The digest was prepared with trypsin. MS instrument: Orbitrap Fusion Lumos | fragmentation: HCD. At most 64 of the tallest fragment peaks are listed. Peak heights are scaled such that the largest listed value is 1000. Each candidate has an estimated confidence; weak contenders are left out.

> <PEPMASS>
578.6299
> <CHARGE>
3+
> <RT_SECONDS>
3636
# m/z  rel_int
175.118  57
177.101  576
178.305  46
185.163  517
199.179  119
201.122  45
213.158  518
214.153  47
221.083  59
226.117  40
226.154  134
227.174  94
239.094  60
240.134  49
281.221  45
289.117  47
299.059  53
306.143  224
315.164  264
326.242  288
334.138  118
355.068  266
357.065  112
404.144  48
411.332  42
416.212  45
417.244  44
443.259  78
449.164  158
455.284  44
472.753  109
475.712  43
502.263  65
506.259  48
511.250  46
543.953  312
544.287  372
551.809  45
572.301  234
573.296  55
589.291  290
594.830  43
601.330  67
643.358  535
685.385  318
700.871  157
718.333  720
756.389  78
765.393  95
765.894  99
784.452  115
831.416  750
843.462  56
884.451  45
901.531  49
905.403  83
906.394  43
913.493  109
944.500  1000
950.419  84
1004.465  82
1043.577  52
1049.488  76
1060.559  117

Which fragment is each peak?
315.164 → y3 +PQA
443.259 → y4 +K
572.301 → y5 +E
685.385 → y6 +I
784.452 → y7 +V
913.493 → y8 +E
1060.559 → y9 +F
594.830 → y10^2+ +K
643.358 → y11^2+ +P
700.871 → y12^2+ +D
765.393 → y13^2+ +E
334.138 → b2 +(+57.02)-FE
449.164 → b3 +D
950.419 → b7
475.712 → b7^2+
1049.488 → b8 +V
756.389 → y13-H2O^2+
177.101 → a1
306.143 → a2
502.263 → int. PKFE
601.330 → int. PKFEV
765.894 → y13^2+ M+1

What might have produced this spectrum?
{"(+57.02)-FEDPKFEVIEKPQA": 0.85}